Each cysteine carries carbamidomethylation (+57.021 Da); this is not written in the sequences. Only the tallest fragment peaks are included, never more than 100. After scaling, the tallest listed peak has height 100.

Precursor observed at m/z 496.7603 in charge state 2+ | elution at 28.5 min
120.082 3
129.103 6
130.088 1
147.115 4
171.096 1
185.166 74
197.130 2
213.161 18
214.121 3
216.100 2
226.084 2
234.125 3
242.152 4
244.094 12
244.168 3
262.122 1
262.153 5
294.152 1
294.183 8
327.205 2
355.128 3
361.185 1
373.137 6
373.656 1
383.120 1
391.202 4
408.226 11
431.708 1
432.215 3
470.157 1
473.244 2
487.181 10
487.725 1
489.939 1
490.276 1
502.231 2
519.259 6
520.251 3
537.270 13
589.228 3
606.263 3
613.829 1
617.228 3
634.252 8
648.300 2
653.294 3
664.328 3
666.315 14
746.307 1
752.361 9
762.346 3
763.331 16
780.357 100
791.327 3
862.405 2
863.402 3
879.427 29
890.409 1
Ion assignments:
* 120.08 = immonium F
* 129.10 = y1-H2O
* 130.09 = y1-NH3
* 147.12 = y1
* 185.17 = a2
* 213.16 = b2
* 214.12 = internal-VN
* 216.10 = internal-NE-CO
* 226.08 = internal-NE-H2O
* 234.13 = internal-NF-CO
* 244.09 = internal-NE
* 262.12 = internal-NF
* 294.18 = y2
* 327.21 = b3
* 355.13 = internal-NEE-H2O
* 373.14 = internal-NEE
* 391.20 = y3-NH3
* 408.23 = y3
* 431.71 = y7-NH3^2+
* 487.18 = internal-NEEN
* 519.26 = y4-H2O
* 537.27 = y4
* 648.30 = y5-H2O
* 666.32 = y5
* 762.35 = y6-H2O
* 763.33 = y6-NH3
* 780.36 = y6
* 862.41 = y7-NH3
* 879.43 = y7
Top hit: IVNEENFK
Match confidence: secure, 99%
Alternative assignments: -
Precursor error: +8.6 ppm
Backbone bonds with an ion: 7 of 7
From protein: A-type potassium channel modulatory protein KCNIP2 (KCNIP2, Q9NS61)
Protein positions: 122-129
Protein's organism: Homo sapiens
Neutral mass: 991.506 Da
Residues whose order the peaks leave open: none

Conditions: Source species: Homo sapiens. Peptide fragmentation: HCD.